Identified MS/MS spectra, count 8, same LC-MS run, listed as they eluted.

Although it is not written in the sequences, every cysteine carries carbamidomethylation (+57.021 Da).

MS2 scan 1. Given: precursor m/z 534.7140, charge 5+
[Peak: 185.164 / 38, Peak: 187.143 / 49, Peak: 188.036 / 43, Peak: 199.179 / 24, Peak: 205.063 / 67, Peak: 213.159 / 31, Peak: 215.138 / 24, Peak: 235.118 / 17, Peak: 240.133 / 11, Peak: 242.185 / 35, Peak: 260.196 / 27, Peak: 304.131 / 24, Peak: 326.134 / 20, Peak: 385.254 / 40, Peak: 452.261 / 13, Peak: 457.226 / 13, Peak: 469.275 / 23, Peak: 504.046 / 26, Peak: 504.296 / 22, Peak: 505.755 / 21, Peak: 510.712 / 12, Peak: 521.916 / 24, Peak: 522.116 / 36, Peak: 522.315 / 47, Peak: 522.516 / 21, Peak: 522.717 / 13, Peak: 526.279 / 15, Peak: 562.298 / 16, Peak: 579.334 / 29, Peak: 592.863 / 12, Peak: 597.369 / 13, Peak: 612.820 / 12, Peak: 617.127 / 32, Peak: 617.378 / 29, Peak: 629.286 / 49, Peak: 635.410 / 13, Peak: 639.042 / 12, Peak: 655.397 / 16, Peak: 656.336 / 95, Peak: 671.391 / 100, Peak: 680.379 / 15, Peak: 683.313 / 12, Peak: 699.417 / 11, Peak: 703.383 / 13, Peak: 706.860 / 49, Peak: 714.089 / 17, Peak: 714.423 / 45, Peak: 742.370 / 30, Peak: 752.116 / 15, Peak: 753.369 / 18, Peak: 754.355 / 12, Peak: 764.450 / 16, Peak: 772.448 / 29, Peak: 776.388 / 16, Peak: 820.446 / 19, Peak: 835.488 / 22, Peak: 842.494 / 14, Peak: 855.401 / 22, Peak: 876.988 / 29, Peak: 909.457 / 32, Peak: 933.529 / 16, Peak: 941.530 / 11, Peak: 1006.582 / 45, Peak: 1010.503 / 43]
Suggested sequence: GM[Oxidation]VIIKPGSVKPHAKFKAEVYILK 0.99
Calculated monoisotopic mass: 2668.5502 Da | Bonds covered: 12 of 23 | Precursor neutral mass: 2668.534 Da
Interpreted peaks: y3++ at 187.14, b2+ at 205.06, b3-CH4SO+ at 240.13, y2-H2O+ at 242.19, y2+ at 260.20, b3+ at 304.13, internal PGSVK at 469.28, prec-CH4SO^5 at 521.92, prec-CH4SO^5 isotope at 522.12, prec-CH4SO^5 2nd isotope at 522.32, prec-CH4SO^5 3rd isotope at 522.52, y5+ at 635.41, y17+++ at 639.04, y11++ at 655.40, y18+++ at 671.39, y19+++ at 714.09, y6+ at 764.45, y13++ at 772.45, y7+ at 835.49, y18++ at 1006.58

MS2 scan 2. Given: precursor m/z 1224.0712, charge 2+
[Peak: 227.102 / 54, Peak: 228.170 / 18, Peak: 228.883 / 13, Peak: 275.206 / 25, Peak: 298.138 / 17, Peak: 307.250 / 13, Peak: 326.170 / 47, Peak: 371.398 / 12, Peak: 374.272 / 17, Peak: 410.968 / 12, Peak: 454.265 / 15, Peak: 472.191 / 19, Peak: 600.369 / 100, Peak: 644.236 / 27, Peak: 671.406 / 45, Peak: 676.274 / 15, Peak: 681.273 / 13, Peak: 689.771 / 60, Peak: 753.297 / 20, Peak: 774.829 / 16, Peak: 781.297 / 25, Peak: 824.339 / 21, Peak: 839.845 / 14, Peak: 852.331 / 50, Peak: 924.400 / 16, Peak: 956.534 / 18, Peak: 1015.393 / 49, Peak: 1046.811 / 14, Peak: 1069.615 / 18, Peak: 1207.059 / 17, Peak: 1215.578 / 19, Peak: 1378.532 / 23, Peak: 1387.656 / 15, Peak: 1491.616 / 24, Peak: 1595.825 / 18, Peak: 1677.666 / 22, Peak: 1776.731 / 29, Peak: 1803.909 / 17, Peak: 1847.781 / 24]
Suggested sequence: NGYHGDHAYSFEIGEVAPEVKK 0.99
Calculated monoisotopic mass: 2446.1553 Da | Bonds covered: 13 of 21 | Precursor neutral mass: 2446.128 Da
Interpreted peaks: internal PE at 227.10, internal VK at 228.17, y2+ at 275.21, internal APE at 298.14, internal PEV at 326.17, y3+ at 374.27, internal PEVK at 454.27, b4+ at 472.19, y5+ at 600.37, b6+ at 644.24, y6+ at 671.41, b12++ at 689.77, a7+ at 753.30, b14++ at 774.83, b7+ at 781.30, a8+ at 824.34, b8+ at 852.33, b17++ at 924.40, y9+ at 956.53, b9+ at 1015.39, y10+ at 1069.62, b12+ at 1378.53, b13+ at 1491.62, y14+ at 1595.83, b15+ at 1677.67, b16+ at 1776.73, y16+ at 1803.91, b17+ at 1847.78

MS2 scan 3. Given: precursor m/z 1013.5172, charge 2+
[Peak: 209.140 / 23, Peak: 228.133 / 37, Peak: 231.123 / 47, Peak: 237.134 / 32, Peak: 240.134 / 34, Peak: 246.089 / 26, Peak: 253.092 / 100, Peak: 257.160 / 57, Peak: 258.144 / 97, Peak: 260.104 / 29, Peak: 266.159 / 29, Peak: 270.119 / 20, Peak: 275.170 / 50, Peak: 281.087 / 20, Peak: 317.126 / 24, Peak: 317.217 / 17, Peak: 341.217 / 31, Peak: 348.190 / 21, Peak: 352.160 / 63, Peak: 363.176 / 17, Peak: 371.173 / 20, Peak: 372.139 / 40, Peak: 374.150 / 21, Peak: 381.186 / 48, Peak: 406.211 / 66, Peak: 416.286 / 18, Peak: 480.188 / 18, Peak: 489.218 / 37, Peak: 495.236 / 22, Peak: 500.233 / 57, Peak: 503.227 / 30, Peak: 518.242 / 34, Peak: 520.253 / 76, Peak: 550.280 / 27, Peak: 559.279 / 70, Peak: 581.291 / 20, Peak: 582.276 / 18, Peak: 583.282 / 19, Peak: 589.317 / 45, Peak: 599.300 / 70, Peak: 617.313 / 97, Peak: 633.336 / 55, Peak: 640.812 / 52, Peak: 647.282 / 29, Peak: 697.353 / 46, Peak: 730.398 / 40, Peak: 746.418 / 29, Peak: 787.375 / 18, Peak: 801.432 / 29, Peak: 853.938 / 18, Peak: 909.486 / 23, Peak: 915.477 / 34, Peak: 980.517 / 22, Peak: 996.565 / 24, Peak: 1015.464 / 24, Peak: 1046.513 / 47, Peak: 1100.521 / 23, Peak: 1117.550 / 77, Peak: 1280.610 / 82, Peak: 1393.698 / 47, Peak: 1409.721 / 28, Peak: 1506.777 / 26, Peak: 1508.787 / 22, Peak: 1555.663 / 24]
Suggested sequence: KHDHVIANMAYLLNMQK 0.99
Calculated monoisotopic mass: 2025.0288 Da | Bonds covered: 14 of 16 | Precursor neutral mass: 2025.020 Da
Interpreted peaks: internal HV-CO at 209.14, internal LN at 228.13, internal HV at 237.13, internal NM at 246.09, internal HD at 253.09, y2-H2O+ at 257.16, y2-NH3+ at 258.14, internal MQ at 260.10, b2+ at 266.16, y2+ at 275.17, internal ANM at 317.13, internal LLN at 341.22, internal AYL at 348.19, internal DHV at 352.16, b3-H2O+ at 363.18, internal NMQ at 374.15, b3+ at 381.19, y3+ at 406.21, internal NMAY at 480.19, internal HDHV at 489.22, b4-H2O+ at 500.23, y4-NH3+ at 503.23, b4+ at 518.24, y4+ at 520.25, b10-H2O++ at 550.28, b10++ at 559.28, a5+ at 589.32, b5-H2O+ at 599.30, b5+ at 617.31, y5+ at 633.34, b11++ at 640.81, b12++ at 697.35, b6+ at 730.40, y6+ at 746.42, b7+ at 801.43, y7+ at 909.49, b8+ at 915.48, y8+ at 980.52, b9+ at 1046.51, b10-NH3+ at 1100.52, b10+ at 1117.55, b11+ at 1280.61, b12+ at 1393.70, y12+ at 1409.72, b13+ at 1506.78, y13+ at 1508.79

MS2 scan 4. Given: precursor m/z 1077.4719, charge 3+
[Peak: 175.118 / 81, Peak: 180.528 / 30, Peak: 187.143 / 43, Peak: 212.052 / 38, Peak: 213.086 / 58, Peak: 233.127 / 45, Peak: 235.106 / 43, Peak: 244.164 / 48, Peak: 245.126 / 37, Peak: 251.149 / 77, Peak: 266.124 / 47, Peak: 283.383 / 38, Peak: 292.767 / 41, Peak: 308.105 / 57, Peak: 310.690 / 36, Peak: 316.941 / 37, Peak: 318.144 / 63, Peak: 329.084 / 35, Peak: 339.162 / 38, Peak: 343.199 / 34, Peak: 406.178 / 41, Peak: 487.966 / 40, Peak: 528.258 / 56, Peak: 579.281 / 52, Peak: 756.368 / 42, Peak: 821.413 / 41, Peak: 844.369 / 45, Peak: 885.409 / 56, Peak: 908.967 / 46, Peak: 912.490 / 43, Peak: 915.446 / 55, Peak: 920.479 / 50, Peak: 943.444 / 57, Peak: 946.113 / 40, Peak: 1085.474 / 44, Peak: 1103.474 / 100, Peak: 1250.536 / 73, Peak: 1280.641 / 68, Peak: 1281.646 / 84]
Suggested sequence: LMHQYNGVCFVDFACSGPYVEIDM[Oxidation]HPK 0.90
Calculated monoisotopic mass: 3229.4130 Da | Bonds covered: 8 of 26 | Precursor neutral mass: 3229.394 Da
Interpreted peaks: y2+ at 244.16, internal GPY at 318.14, y4+ at 528.26, y6+ at 756.37, y7-CH4SO+ at 821.41, b7+ at 844.37, y7+ at 885.41, a8+ at 915.45, y8-CH4SO+ at 920.48, b8+ at 943.44, b9+ at 1103.47, b10+ at 1250.54

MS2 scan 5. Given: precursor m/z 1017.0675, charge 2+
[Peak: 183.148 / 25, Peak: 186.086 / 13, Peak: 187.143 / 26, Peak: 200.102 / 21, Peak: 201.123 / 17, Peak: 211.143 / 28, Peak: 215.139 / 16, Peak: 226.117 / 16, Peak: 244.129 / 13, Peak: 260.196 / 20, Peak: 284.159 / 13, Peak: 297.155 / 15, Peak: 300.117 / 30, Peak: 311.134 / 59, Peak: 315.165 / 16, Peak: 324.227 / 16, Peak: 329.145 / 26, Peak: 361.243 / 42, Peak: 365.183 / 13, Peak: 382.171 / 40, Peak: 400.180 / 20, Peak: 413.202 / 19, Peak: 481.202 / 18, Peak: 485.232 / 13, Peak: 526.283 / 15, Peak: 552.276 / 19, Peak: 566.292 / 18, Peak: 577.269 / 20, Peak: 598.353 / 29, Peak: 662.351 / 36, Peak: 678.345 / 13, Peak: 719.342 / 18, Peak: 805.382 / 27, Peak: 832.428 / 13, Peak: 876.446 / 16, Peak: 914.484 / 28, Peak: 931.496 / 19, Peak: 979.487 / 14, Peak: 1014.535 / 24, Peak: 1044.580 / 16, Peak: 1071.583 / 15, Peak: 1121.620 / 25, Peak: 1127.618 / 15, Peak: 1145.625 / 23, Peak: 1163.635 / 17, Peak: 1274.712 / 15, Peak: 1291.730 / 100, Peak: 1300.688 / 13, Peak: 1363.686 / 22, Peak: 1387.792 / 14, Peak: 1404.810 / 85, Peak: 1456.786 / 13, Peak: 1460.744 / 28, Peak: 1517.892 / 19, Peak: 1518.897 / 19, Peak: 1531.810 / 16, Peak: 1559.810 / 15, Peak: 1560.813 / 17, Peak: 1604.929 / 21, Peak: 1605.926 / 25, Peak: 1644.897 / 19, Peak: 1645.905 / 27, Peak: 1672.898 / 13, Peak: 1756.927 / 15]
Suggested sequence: VGSANSLLGLNYRDVITIK 0.99
Calculated monoisotopic mass: 2032.1317 Da | Bonds covered: 11 of 18 | Precursor neutral mass: 2032.120 Da
Interpreted peaks: b3-H2O+ at 226.12, b3+ at 244.13, y2+ at 260.20, b4-H2O+ at 297.16, b4+ at 315.17, y3+ at 361.24, y9+ at 1121.62, y11-NH3+ at 1274.71, y11+ at 1291.73, y12-NH3+ at 1387.79, y12+ at 1404.81, b14+ at 1460.74, y13+ at 1517.89, y13+ isotope at 1518.90, a15+ at 1531.81, b15+ at 1559.81, b15+ isotope at 1560.81, y14+ at 1604.93, y14+ isotope at 1605.93, a16+ at 1644.90, a16+ isotope at 1645.91, b16+ at 1672.90, b17-NH3+ at 1756.93
Probable second peptide in the scan: EAQALGVLDGVTTNPSLM[Oxidation]AK, charge 2, m/z 1016.02; its peaks: b3+ at 329.15, y3+ at 365.18, b4+ at 400.18, y6+ at 662.35

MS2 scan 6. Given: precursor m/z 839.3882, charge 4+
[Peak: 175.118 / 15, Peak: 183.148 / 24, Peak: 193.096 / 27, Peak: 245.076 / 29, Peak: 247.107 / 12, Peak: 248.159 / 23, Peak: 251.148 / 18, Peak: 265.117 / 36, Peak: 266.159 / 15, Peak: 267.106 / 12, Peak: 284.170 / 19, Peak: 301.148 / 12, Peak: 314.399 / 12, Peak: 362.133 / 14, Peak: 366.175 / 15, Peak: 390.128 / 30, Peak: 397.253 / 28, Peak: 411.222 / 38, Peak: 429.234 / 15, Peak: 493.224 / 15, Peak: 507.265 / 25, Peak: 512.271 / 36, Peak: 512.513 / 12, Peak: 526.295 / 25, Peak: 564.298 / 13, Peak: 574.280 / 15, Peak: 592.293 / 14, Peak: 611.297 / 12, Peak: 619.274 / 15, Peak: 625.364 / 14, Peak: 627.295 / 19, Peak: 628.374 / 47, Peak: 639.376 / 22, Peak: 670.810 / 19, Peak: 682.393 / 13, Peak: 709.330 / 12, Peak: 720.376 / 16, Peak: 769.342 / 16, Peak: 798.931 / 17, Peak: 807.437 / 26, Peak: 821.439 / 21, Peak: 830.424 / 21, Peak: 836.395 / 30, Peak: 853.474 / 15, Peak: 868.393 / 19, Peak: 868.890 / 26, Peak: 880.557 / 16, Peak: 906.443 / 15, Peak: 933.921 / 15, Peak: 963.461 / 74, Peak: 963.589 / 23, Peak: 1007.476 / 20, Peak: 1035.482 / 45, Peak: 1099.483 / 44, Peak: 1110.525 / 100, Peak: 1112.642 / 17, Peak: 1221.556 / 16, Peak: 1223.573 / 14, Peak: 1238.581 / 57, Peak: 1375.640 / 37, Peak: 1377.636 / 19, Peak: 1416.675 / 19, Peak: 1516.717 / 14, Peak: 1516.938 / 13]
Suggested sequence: GYM[Oxidation]DFRDVVHATQAQMLHQFGGENVFQGR 0.90
Calculated monoisotopic mass: 3353.5458 Da | Bonds covered: 11 of 28 | Precursor neutral mass: 3353.524 Da
Interpreted peaks: y1+ at 175.12, a2+ at 193.10, internal ATQ at 301.15, y4+ at 507.27, y6+ at 720.38, b15++ at 868.39, b15++ isotope at 868.89, y8+ at 906.44, b16++ at 933.92, y9+ at 963.46, b9-CH4SO+ at 1035.48, b9+ at 1099.48, y10+ at 1110.53, y11-NH3+ at 1221.56, y11+ at 1238.58, y12+ at 1375.64

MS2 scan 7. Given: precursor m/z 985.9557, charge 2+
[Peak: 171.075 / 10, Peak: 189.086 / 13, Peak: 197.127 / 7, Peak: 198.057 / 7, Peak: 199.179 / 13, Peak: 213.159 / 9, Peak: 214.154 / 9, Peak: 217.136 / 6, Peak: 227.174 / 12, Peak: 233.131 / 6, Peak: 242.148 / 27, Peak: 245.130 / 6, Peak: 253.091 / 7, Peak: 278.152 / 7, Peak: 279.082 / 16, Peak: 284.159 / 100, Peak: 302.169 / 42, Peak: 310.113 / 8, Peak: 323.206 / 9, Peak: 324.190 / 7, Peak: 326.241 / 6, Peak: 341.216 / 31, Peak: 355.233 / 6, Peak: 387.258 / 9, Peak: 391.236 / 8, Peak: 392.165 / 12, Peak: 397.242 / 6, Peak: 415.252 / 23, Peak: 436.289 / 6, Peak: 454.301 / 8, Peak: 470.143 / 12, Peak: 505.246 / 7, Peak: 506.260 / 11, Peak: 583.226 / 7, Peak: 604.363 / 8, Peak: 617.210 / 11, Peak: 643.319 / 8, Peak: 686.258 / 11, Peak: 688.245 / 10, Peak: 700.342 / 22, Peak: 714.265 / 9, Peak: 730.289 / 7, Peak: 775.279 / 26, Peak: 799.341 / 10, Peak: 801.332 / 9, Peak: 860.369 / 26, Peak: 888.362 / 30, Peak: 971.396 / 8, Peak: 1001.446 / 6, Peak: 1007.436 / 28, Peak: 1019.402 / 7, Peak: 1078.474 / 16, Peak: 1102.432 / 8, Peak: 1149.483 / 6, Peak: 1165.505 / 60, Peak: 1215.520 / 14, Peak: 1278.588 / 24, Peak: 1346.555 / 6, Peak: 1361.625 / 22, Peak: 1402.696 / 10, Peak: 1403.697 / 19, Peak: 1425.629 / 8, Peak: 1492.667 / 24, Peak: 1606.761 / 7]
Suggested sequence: STLLMM[Oxidation]ISAFCGHDLMK 0.95
Calculated monoisotopic mass: 1969.9134 Da | Bonds covered: 14 of 16 | Precursor neutral mass: 1969.897 Da
Interpreted peaks: b2-H2O+ at 171.08, b2+ at 189.09, internal LL-CO at 199.18, internal LM-CO at 217.14, internal LL at 227.17, internal LM at 245.13, internal HD at 253.09, y2+ at 278.15, internal MM[Oxidation] at 279.08, b3-H2O+ at 284.16, b3+ at 302.17, internal GHD at 310.11, a4+ at 387.26, y3+ at 391.24, internal LMM[Oxidation] at 392.17, b4-H2O+ at 397.24, b4+ at 415.25, internal CGHD at 470.14, internal LLMM[Oxidation] at 505.25, y4+ at 506.26, y5+ at 643.32, y6+ at 700.34, y7+ at 860.37, y8+ at 1007.44, y9+ at 1078.47, y10+ at 1165.51, y11+ at 1278.59, y12-CH4SO+ at 1361.63, y12+ at 1425.63, y13-CH4SO+ at 1492.67

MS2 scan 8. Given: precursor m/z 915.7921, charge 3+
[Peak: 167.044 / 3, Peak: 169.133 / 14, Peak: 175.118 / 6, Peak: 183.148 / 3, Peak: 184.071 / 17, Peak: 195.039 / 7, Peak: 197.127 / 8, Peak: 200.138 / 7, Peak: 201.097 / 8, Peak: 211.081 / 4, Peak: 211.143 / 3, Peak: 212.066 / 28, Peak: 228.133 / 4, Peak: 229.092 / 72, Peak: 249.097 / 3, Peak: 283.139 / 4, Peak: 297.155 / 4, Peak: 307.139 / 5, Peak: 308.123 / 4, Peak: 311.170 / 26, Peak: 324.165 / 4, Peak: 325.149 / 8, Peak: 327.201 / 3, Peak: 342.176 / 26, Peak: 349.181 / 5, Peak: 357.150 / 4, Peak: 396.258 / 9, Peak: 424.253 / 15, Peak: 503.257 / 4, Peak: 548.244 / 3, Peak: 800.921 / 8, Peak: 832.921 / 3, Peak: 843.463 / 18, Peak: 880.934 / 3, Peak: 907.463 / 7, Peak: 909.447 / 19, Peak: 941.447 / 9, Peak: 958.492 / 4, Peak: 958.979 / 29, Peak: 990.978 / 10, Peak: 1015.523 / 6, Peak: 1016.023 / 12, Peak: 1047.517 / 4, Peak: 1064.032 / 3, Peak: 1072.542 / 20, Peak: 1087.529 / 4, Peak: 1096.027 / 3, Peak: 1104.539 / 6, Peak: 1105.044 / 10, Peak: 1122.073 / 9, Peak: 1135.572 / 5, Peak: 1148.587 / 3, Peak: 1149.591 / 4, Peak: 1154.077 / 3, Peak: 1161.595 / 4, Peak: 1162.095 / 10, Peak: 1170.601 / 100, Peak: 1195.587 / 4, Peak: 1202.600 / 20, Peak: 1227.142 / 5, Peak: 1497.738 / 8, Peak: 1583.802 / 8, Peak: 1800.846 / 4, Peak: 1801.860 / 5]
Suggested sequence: NNLPVNIVGCPIFREDNLLAM[Oxidation]SSR 0.90
Calculated monoisotopic mass: 2744.3738 Da | Bonds covered: 11 of 23 | Precursor neutral mass: 2744.354 Da
Interpreted peaks: y1+ at 175.12, a2+ at 201.10, b2-H2O+ at 211.08, b2-NH3+ at 212.07, b2+ at 229.09, internal PVN at 311.17, b3-H2O+ at 324.17, b3-NH3+ at 325.15, internal VNI at 327.20, b3+ at 342.18, y3+ at 349.18, internal NLPV at 424.25, y5-CH4SO+ at 503.26, internal FRED at 548.24, y14-CH4SO++ at 800.92, y14++ at 832.92, y8-CH4SO+ at 843.46, y8+ at 907.46, y16-CH4SO++ at 909.45, y16++ at 941.45, y9-CH4SO+ at 958.49, y17-CH4SO++ at 958.98, y17++ at 990.98, y18-CH4SO++ at 1015.52, y18-CH4SO++ isotope at 1016.02, y18++ at 1047.52, y19-CH4SO++ at 1072.54, y10-CH4SO+ at 1087.53, y19-NH3++ at 1096.03, y19++ at 1104.54, y19++ isotope at 1105.04, y20-CH4SO++ at 1122.07, y20++ at 1154.08, y21-CH4SO++ at 1170.60, y21++ at 1202.60

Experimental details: The sample was prepared from Flavobacterium johnsoniae UW101. The sample: strain: UW101; material: soluble fraction; extract: SDS-PAGE gel bands, trypsin digest. The peptides result from digestion with trypsin. The mass spectrometer was Orbitrap Fusion Lumos.